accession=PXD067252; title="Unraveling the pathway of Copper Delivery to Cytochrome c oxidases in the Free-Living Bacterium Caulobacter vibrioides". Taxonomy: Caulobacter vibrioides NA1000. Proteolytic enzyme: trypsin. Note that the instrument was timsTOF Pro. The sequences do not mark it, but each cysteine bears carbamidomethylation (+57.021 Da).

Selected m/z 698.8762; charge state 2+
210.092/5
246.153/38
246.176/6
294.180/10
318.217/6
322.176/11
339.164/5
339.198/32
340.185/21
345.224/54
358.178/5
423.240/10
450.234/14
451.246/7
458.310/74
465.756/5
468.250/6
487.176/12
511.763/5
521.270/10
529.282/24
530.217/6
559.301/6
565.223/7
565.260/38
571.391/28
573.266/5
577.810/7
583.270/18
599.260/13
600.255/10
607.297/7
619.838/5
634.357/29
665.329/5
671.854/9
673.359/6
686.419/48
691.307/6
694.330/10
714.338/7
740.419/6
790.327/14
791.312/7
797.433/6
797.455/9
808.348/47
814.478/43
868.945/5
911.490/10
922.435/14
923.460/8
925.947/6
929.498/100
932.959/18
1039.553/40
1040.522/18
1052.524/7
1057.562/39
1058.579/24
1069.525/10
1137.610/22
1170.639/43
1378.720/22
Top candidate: EPIQDQDIIVAR [0.50] or EPLQDQDIIVAR [0.50]
I/L variants: identical fragment masses.
Observed mass: 1395.738 Da
Peak annotations (first sequence): y(2) at 246.15, b(3)-H2O at 322.18, b(3) at 340.19, y(3) at 345.22, b(4)-H2O at 450.23, y(4) at 458.31, b(4) at 468.25, internal-QDQD at 487.18, y(9)²⁺ at 529.28, b(5)-H2O at 565.26, y(5) at 571.39, b(5) at 583.27, y(11)²⁺ at 634.36, y(6) at 686.42, y(7)-NH3 at 797.46, b(7)-H2O at 808.35, y(7) at 814.48, y(8)-H2O at 911.49, y(8) at 929.50, y(9)-H2O at 1039.55, y(9)-NH3 at 1040.52, b(9) at 1052.52, y(9) at 1057.56, y(10) at 1170.64